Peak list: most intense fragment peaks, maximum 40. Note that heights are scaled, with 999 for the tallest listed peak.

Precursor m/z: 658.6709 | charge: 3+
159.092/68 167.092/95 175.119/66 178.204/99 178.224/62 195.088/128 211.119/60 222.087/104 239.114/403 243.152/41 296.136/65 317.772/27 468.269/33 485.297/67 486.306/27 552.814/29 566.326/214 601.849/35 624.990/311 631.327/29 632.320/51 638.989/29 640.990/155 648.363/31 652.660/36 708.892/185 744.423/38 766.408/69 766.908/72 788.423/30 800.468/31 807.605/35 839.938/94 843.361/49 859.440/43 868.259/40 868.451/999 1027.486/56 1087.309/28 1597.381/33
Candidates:
  THGFDGLDLAWLYPGRR (prob. 99%)
Chemical formula: C91H132N26O24; Intensity explained: 79%; Backbone bonds with an ion: 10 of 16; Precursor neutral mass: 1972.991 Da; Order taken from the database: G6-D8, L9-A10, W11-L12, P14-R16
Assignments:
m/z 175.119: y1 +R
m/z 485.297: y4 +PGR
m/z 243.152: y4++
m/z 648.363: y5 +Y
m/z 566.326: y9++
m/z 708.892: y12++ +GLD
m/z 766.408: y13++ +D
m/z 839.938: y14++ +F
m/z 868.451: y15++ +G
m/z 624.990: y16+++ +H
m/z 239.114: b2 +TH
m/z 296.136: b3 +G
m/z 843.361: b8
m/z 1027.486: b10 +LA
m/z 468.269: y4-NH3
m/z 631.327: y5-NH3
m/z 744.423: y6-NH3
m/z 859.440: y15-H2O++
m/z 211.119: a2
m/z 167.092: int HG-CO
m/z 195.088: int HG
m/z 159.092: imm W
m/z 766.908: y13++ M+1

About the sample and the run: Species: Macaca mulatta. Recorded for this sample: material: depleted plasma; health: cortical injury of primary motor cortex; time: 14 days after injury (before second infusion). Protease used: trypsin. Fragmentation was carried out by HCD, with Orbitrap Fusion Lumos as the instrument.